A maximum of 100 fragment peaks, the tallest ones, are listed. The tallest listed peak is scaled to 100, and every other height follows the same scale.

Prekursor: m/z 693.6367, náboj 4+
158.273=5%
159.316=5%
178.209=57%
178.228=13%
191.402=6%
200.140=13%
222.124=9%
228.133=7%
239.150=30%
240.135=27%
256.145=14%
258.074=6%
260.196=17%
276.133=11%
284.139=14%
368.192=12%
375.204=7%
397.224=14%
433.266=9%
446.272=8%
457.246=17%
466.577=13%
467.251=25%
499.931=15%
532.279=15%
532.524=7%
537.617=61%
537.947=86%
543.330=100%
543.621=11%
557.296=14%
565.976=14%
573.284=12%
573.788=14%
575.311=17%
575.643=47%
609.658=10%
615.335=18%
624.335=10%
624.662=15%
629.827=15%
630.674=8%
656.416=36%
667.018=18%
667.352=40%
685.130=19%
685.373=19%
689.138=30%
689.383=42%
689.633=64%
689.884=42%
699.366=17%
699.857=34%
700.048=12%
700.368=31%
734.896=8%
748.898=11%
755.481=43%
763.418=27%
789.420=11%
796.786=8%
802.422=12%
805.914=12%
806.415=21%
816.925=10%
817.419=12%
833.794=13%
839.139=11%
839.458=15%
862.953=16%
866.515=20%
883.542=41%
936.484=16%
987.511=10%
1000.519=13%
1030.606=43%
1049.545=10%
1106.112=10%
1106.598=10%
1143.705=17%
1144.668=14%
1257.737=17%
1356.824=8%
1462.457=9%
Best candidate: QKQVPAHARDFHVNLFQVLPWLK
Probability correct: 99%
Runners-up: none found
Modified residues: none
Molecular formula: C131H199N37O30
Error: -0.2 ppm
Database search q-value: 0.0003
Peak identities: 200.14 (int QV-CO) | 228.13 (int QV) | 239.15 (b2-H2O) | 240.14 (b2-NH3) | 256.15 (int PW-CO) | 260.20 (y2) | 276.13 (int FQ) | 284.14 (int PW) | 368.19 (b3-NH3) | 375.20 (int NLF) | 397.22 (int LPW) | 446.27 (y3) | 543.33 (y4) | 543.62 (b14+++) | 557.30 (b10-H2O++) | 656.42 (y5) | 689.14 (parent-H2O++++) | 689.38 (parent-NH3++++) | 689.63 (parent-NH3++++ isotope) | 689.88 (parent-NH3++++ 2nd isotope) | 699.37 (b12-H2O++) | 699.86 (b12-NH3++) | 748.90 (b13-H2O++) | 755.48 (y6) | 763.42 (y19+++) | 805.91 (b14-H2O++) | 806.42 (b14-NH3++) | 839.14 (y21+++) | 862.95 (b15-NH3++) | 866.52 (y7-NH3) | 883.54 (y7) | 936.48 (b16-NH3++) | 1000.52 (b17-NH3++) | 1030.61 (y8) | 1049.55 (b18-H2O++) | 1106.11 (b19-H2O++) | 1106.60 (b19-NH3++) | 1143.71 (y9) | 1257.74 (y10) | 1356.82 (y11)

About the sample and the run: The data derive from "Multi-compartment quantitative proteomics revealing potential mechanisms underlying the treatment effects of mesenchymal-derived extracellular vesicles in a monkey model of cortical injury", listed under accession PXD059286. Organism of origin: Macaca mulatta. Recorded for this sample: material: depleted plasma; health: cortical injury of primary motor cortex; time: 14 days after injury (before second infusion). Proteolysis: trypsin. Spectra were recorded on Orbitrap Fusion Lumos using HCD fragmentation.